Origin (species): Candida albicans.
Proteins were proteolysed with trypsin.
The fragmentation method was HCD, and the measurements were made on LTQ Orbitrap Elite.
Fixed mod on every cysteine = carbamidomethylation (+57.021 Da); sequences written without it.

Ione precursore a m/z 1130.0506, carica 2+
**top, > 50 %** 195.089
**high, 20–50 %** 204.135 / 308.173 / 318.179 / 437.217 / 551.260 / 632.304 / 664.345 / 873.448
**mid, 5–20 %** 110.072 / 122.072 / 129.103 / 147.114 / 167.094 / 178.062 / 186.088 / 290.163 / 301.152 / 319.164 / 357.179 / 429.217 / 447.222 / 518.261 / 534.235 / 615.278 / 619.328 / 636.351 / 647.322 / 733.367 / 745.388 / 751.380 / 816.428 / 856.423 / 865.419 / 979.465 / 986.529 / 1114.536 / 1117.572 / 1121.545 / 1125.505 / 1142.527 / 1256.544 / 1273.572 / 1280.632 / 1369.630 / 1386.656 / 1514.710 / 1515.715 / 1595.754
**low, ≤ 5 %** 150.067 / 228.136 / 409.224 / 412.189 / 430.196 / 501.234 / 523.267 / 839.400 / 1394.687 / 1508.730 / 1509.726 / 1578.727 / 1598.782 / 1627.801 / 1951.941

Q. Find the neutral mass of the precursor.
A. 2258.087 Da [(m/z − 1.00728) × 2].

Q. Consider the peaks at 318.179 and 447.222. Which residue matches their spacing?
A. The spacing of 129.043 matches glutamate (E), whose residue mass is 129.043.

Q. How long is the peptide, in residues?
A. Peptide length = 21 residues.

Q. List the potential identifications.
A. GHLENISNNYMIGAINAENGK
Probability: 99%
Other contenders: none

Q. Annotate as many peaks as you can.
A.
110.072: immonium H
129.103: y1-H2O
147.114: y1
167.094: a2
186.088: int(NA)
195.089: b2
204.135: y2
228.136: int(NI)
290.163: b3-H2O
301.152: y3-NH3
308.173: b3
318.179: y3
357.179: int(LEN)
409.224: a4
429.217: y4-H2O
430.196: y4-NH3
437.217: b4
447.222: y4
501.234: y5-NH3
518.261: y5
523.267: a5
534.235: b5-NH3
551.260: b5
615.278: y6-NH3
632.304: y6
636.351: a6
647.322: b6-NH3
664.345: b6
733.367: b7-H2O
745.388: y7
751.380: b7
816.428: y8
856.423: y9-NH3
865.419: b8
873.448: y9
979.465: b9
986.529: y10
1114.536: a10
1117.572: y11
1121.545: p-NH3(2+)
1125.505: b10-NH3
1142.527: b10
1256.544: b11-NH3
1273.572: b11
1280.632: y12
1369.630: b12-NH3
1386.656: b12
1394.687: y13
1508.730: y14
1509.726: y14 isotope
1514.710: b14
1515.715: b14 isotope
1578.727: y15-NH3
1595.754: y15
1627.801: b15
1951.941: y18

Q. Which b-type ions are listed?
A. b2, b3, b4, b5, b6, b7, b8, b9, b10, b11, b12, b14 and b15.

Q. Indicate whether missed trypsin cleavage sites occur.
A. No missed cleavages.

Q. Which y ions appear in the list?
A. y1, y2, y3, y4, y5, y6, y7, y8, y9, y10, y11, y12, y13, y14, y15 and y18.